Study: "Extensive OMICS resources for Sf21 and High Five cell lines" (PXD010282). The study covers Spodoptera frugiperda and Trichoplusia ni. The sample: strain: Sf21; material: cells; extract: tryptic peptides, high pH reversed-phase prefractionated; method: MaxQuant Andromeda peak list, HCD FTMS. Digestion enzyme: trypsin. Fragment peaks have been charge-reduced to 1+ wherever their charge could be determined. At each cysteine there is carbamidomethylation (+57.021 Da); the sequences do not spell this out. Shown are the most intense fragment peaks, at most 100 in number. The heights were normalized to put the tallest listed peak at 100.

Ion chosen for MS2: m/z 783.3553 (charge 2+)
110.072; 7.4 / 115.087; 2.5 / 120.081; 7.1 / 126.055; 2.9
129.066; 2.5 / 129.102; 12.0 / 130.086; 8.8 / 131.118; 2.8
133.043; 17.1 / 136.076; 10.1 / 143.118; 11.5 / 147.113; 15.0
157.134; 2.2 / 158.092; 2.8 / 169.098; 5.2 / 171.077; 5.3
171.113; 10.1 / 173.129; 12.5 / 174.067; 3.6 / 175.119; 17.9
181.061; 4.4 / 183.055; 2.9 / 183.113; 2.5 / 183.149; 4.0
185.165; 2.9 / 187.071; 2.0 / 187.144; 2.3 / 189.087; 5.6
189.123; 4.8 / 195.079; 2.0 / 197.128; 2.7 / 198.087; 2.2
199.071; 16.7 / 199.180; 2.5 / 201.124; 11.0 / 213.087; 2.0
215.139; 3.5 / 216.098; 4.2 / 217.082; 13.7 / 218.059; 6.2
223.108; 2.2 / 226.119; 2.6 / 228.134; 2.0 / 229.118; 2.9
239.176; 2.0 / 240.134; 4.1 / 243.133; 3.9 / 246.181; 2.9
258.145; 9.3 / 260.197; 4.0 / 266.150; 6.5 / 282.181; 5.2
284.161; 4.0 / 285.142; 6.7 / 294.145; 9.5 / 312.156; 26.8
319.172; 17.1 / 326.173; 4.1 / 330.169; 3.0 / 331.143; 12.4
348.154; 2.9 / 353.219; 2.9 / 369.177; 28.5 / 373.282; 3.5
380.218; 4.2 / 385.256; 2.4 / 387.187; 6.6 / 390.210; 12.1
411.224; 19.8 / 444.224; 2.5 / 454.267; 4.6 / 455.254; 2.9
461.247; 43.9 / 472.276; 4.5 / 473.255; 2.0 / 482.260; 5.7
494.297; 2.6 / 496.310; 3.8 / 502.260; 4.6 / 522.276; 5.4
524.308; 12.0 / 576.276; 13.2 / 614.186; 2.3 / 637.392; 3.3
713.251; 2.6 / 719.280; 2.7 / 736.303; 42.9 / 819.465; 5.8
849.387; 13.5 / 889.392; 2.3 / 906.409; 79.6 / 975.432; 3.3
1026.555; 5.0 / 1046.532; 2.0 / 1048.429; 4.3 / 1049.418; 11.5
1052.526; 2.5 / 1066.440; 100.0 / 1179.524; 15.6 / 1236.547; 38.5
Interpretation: ESLGLCGLCDAAGSR, 0.99
Molecular formula: C61H104N20O24S2
Calculated monoisotopic mass: 1564.6974 Da
Error: -0.8 ppm
Intensity explained: 69%
Bond coverage: 12 of 14
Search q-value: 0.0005
Observed mass: 1564.696 Da
Order not shown by the fragments: E1-S2, G13-S14
Interpreted peaks: 129.066 int(AG) | 133.043 immonium C(cam) | 143.118 int(LG-28) | 158.092 y1-17 | 171.113 int(LG) | 173.129 int(SL-28) | 175.119 y1 | 183.113 int(SL-18) | 187.071 int(DA) | 189.087 a2 | 198.087 int(AGS-18) | 199.071 b2-18 | 201.124 int(SL) | 216.098 int(AGS) | 217.082 b2 | 218.059 int(CG) | 240.134 int(SLG-18) | 258.145 int(SLG) | 312.156 b3-18 | 319.172 y3 | 330.169 b3 | 331.143 int(GLC) | 369.177 b4-18 | 387.187 b4 | 390.210 y4 | 444.224 y5-17 | 461.247 y5 | 482.260 b5-18 | 576.276 y6 | 719.280 y7-17 | 736.303 y7 | 849.387 y8 | 906.409 y9 | 1048.429 y10-18 | 1049.418 y10-17 | 1066.440 y10 | 1179.524 y11 | 1236.547 y12